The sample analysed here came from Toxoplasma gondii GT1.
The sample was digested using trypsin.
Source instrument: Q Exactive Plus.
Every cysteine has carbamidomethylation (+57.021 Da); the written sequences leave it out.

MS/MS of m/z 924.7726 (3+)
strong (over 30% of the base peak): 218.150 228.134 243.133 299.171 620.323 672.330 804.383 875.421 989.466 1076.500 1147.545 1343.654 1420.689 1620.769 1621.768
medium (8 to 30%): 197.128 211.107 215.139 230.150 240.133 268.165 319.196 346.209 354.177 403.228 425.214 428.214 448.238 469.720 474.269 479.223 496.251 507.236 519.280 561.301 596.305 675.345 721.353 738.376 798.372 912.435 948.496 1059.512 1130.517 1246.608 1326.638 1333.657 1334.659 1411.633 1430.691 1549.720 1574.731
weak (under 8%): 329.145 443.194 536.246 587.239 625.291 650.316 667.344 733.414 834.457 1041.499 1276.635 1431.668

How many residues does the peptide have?
Number of residues: 32.

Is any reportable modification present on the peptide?
No, nothing to report.

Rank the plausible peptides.
IEPAANAASSGASAGSSPVASNAENSAGGAAK
Probability correct: 99%

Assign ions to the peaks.
197.128 -> int PV, 215.139 -> a2, 218.150 -> y2, 240.133 -> int PAA, 243.133 -> b2, 268.165 -> int PVA, 329.145 -> int GSSP, 346.209 -> y4, 354.177 -> int PAAN, 403.228 -> y5, 425.214 -> int PAANA, 474.269 -> y6, 496.251 -> int PAANAA, 561.301 -> y7, 596.305 -> b6, 650.316 -> b7-NH3, 667.344 -> b7, 672.330 -> y15++, 675.345 -> y8, 721.353 -> b8-NH3, 738.376 -> b8, 804.383 -> y9, 875.421 -> y10, 912.435 -> b10, 989.466 -> y11, 1076.500 -> y12, 1130.517 -> y13-NH3, 1147.545 -> y13, 1246.608 -> y14, 1326.638 -> y15-NH3, 1343.654 -> y15, 1411.633 -> b17-H2O, 1430.691 -> y16, 1574.731 -> y18

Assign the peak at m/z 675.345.
m/z 675.345 represents y8, namely the last 8 residues (NSAGGAAK), charge 1+.

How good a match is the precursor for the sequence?
By calculation the m/z is 924.7725, which means an error of +0.1 ppm.